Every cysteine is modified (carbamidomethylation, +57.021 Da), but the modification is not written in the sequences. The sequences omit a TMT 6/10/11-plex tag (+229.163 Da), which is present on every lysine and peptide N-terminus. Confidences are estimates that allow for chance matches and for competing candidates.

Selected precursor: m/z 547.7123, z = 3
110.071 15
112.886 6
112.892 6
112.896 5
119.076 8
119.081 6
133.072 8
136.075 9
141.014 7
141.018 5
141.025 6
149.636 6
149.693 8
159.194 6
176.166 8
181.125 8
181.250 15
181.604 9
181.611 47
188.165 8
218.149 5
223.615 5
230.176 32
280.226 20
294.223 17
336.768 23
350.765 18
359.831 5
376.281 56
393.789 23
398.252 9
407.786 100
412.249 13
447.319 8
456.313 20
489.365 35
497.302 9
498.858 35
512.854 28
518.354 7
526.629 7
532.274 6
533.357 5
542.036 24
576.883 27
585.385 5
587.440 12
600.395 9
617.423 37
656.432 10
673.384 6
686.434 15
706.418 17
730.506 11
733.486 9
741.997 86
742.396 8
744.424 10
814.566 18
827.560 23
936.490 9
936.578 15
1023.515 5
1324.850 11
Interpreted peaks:
- 376.281: y1 +K
- 489.365: y2 +I
- 617.423: y3 +Q
- 730.506: y4 +L
- 827.560: y5 +P
- 587.440: b1 +K
- 294.223: b1^2
- 350.765: b2^2 +I
- 814.566: b3 +N
- 407.786: b3^2
- 456.313: b4^2 +P
- 512.854: b5^2 +L
- 576.883: b6^2 +Q
- 600.395: y3-NH3
- 542.036: precursor-NH3^3
Proposed peptide: KINPLQIK [very high, 99%]
PTMs: only the fixed ones; Molecular formula: C68[13C]12H140N15[15N]3O17; Intensity explained: 41%; Cleavages seen: 7 of 7; Protein match: Sulfofructosephosphate aldolase (yihT, Q8X8D5); Species: Escherichia coli; Observed mass: 1640.115 Da; Order not fixed by the main ion series: none

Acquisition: Origin (species): Escherichia coli. The sample: strain: DH5-alpha; material: cell lysate digest; medium: LB broth. Cleavage enzyme: trypsin. Instrument: Orbitrap Fusion; fragmentation: HCD.